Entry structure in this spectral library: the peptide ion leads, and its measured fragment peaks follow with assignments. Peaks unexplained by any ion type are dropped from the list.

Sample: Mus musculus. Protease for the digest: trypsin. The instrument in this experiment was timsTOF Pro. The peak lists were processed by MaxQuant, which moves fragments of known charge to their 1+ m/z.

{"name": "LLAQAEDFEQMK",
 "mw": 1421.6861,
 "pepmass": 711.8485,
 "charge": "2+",
 "data": [[384.226,6,"int LAQA"],[387.164,7,"int FEQ-H2O"],[389.180,6,"y3-NH3"],[405.178,5,"int FEQ"],[406.211,14,"y3"],[517.241,6,"y4-H2O"],[520.204,8,"int DFEQ"],[535.254,12,"y4"],[563.239,8,"y9 2+"],[682.317,51,"y5"],[797.346,52,"y6"],[926.391,64,"y7"],[997.427,100,"y8"],[1125.494,25,"y9"],[1178.504,5,"y10-H2O"],[1196.519,77,"y10"]]}
Confidence: 0.99

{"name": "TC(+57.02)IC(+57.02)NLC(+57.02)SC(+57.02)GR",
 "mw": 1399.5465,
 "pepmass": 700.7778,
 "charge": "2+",
 "data": [[262.085,9,"b2"],[274.119,13,"int C(+57.02)I"],[375.173,20,"b3"],[376.659,7,"y6 2+"],[392.172,6,"y3"],[434.150,5,"int C(+57.02)IC(+57.02)"],[462.173,6,"y4-NH3"],[479.197,6,"y4"],[548.191,7,"int C(+57.02)IC(+57.02)N"],[621.233,5,"y5-H2O"],[639.231,100,"y5"],[752.307,14,"y6"],[849.340,19,"y7-NH3"],[866.359,42,"y7"],[1009.356,7,"y8-NH3"],[1026.385,94,"y8"],[1139.469,19,"y9"]]}
Confidence: 0.99